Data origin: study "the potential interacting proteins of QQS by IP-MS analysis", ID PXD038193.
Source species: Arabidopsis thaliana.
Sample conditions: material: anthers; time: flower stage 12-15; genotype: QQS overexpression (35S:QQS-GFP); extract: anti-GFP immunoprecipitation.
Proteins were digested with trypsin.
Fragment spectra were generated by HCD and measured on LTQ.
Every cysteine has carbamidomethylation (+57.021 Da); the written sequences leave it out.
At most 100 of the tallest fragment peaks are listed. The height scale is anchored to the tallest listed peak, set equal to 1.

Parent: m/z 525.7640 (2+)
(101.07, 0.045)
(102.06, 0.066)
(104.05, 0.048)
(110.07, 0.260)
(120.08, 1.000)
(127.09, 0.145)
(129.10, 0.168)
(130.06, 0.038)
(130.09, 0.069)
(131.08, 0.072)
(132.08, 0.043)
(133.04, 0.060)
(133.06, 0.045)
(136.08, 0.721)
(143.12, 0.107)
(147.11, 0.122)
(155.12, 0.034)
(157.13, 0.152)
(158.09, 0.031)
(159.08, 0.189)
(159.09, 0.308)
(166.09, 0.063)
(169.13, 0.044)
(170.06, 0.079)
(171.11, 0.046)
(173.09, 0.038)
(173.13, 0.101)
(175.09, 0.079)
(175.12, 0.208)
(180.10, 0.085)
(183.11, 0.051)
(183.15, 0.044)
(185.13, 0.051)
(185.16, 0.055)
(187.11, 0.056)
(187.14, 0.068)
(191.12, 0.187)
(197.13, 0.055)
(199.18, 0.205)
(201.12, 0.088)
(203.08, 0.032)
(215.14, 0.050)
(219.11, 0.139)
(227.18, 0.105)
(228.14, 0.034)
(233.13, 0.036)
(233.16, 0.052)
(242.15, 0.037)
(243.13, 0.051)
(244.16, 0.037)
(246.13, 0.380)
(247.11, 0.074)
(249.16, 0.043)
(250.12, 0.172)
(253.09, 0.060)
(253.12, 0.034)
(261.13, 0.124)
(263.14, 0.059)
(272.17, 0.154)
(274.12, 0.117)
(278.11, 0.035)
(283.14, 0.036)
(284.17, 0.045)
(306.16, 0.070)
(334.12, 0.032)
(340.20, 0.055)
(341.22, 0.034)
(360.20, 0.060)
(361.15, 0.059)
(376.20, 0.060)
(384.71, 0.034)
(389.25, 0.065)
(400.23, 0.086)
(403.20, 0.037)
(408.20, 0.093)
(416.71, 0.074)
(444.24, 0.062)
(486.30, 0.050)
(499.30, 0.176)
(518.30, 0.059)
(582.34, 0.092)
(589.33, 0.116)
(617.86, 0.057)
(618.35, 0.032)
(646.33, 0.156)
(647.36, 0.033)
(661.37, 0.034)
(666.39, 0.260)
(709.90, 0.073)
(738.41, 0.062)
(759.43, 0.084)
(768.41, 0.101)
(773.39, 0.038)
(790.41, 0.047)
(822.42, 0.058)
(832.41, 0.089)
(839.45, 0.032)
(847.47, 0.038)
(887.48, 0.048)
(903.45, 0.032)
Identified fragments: 175.12 is y1; 272.17 is y2; 400.23 is y3; 499.30 is y4; 646.33 is y5; 832.41 is y6; 416.71 is y6++; 903.45 is y7; 219.11 is b2; 158.09 is y1-NH3; 582.34 is y5-CH4SO; 768.41 is y6-CH4SO; 384.71 is y6-CH4SO++; 408.20 is y6-NH3++; 839.45 is y7-CH4SO; 191.12 is a2; 101.07 is Q immonium; 104.05 is M immonium; 120.08 is F immonium; 159.09 is W immonium
Shortlist:
1. FAWM[+15.9949]VQPR, 0.99
Elemental formula: C49H71N13O11S
Backbone bonds with an ion: 7 of 7
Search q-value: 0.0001
Protein match: Mitochondrial pyruvate carrier 1 (MPC1, Q949R9)